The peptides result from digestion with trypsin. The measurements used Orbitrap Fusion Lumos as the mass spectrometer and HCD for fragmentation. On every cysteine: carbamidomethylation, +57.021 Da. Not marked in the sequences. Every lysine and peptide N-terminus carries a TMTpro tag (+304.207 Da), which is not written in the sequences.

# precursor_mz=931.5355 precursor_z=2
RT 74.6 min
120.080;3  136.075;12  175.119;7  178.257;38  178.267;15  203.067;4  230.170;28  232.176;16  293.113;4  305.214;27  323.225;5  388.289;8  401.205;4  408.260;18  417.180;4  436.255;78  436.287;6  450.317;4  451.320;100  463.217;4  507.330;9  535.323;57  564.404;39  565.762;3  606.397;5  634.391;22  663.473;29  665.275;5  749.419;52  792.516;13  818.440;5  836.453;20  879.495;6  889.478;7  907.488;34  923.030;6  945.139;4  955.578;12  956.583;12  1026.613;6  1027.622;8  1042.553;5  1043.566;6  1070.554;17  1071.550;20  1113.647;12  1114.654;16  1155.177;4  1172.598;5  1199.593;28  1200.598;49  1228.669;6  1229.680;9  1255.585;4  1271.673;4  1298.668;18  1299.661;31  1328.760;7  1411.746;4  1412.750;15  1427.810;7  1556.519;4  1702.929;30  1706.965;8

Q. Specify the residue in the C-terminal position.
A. Lysine [K].

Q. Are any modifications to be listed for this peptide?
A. No modification to report.

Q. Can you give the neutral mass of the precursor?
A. A neutral mass of 1861.056 Da follows from (m/z − 1.00728) × 2.

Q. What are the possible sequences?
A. MVVDSAYEVIK
Confidence: near certain

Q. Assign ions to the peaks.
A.
- 451.320: y(1)
- 564.404: y(2)
- 663.473: y(3)
- 792.516: y(4)
- 955.578: y(5)
- 1026.613: y(6)
- 1113.647: y(7)
- 1228.669: y(8)
- 436.255: b(1)
- 535.323: b(2)
- 634.391: b(3)
- 749.419: b(4)
- 836.453: b(5)
- 907.488: b(6)
- 1070.554: b(7)
- 1199.593: b(8)
- 1298.668: b(9)
- 1411.746: b(10)
- 818.440: b(5)-H2O
- 889.478: b(6)-H2O
- 408.260: a(1)
- 507.330: a(2)
- 606.397: a(3)
- 879.495: a(6)
- 1042.553: a(7)
- 203.067: internal DS
- 293.113: internal YE
- 401.205: internal VVDS
- 463.217: internal AYEV
- 136.075: imm Y
- 305.214: cleaved tag
- 956.583: y(5) isotope
- 1027.622: y(6) isotope
- 1071.550: b(7) isotope
- 1114.654: y(7) isotope
- 1229.680: y(8) isotope